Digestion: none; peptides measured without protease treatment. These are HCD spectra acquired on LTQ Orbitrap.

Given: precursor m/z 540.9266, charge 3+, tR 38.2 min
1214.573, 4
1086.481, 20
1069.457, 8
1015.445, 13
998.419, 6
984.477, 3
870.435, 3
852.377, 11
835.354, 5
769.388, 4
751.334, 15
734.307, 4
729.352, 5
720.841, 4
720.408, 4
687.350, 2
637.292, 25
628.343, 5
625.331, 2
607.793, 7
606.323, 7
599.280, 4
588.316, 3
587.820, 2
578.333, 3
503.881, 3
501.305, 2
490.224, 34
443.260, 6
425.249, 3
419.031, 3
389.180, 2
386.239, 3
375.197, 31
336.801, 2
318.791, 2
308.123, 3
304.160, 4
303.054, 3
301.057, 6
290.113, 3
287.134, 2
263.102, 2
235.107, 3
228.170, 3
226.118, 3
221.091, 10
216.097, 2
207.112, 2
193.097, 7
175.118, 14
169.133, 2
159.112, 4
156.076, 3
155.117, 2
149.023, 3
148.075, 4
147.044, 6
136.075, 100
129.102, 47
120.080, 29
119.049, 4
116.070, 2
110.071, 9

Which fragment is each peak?
175.12 (y1 +R), 304.16 (y2 +E), 375.20 (y3 +A), 490.22 (y4 +D), 637.29 (y5 +F), 751.33 (y6 +N), 852.38 (y7 +T), 1015.45 (y8 +Y), 1086.48 (y9 +A), 1214.57 (y10 +K), 607.79 (y10^2+), 729.35 (y13^2+ +GSV), 221.09 (b2 +YG), 308.12 (b3 +S), 606.32 (b6 +VKA), 769.39 (b7 +Y), 870.44 (b8 +T), 984.48 (b9 +N), 287.13 (y2-NH3), 734.31 (y6-NH3), 835.35 (y7-NH3), 998.42 (y8-NH3), 1069.46 (y9-NH3), 599.28 (y10-NH3^2+), 720.84 (y13-NH3^2+), 290.11 (b3-H2O), 389.18 (b4-H2O), 588.32 (b6-H2O), 193.10 (a2), 207.11 (int AY-CO), 216.10 (int TN), 228.17 (int VK), 235.11 (int AY), 263.10 (int FD), 386.24 (int SVKA), 120.08 (immonium F), 136.08 (immonium Y)

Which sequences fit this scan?
1. YGSVKAYTNFDAER | 99%

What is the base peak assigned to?
The ion observed at m/z 136.075 is immonium Y. It represents the immonium ion of tyrosine.